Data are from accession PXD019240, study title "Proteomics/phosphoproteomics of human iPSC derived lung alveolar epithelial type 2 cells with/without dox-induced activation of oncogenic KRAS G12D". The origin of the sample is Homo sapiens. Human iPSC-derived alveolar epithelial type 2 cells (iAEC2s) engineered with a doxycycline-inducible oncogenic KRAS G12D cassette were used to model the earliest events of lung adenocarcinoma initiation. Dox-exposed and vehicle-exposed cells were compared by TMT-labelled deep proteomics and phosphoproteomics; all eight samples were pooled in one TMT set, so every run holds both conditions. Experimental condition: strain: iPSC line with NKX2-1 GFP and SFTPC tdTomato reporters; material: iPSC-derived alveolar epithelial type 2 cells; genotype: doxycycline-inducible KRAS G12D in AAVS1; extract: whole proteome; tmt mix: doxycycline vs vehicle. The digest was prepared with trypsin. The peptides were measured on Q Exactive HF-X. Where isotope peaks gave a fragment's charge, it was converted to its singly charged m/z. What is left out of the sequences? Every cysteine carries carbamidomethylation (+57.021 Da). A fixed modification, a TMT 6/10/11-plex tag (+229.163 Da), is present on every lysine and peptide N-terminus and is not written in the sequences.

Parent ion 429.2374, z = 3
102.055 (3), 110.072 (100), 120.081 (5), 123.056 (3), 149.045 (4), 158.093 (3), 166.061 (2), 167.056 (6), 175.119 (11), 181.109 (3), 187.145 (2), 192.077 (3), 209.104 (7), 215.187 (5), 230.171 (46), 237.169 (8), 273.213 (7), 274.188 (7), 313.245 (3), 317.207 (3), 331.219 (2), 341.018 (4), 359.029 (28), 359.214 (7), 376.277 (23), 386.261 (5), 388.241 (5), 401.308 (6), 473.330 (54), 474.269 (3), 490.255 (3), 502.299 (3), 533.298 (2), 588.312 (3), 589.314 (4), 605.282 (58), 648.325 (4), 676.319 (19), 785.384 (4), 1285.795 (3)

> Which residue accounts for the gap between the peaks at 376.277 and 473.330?
The gap amounts to 97.053; the matching residue is proline (P) at residue mass 97.053.

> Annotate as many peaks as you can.
376.277 [y1]; 473.330 [y2]; 237.169 [y2++]; 359.214 [b1]; 490.255 [b2]; 605.282 [b3]; 676.319 [b4]; 331.219 [a1]; 648.325 [a4]; 181.109 [int. AH-CO]; 209.104 [int. AH]; 102.055 [Imm-E]; 110.072 [Imm-H]; 230.171 [intact tag]

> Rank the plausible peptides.
EMDAHPK
Estimated confidence: 99%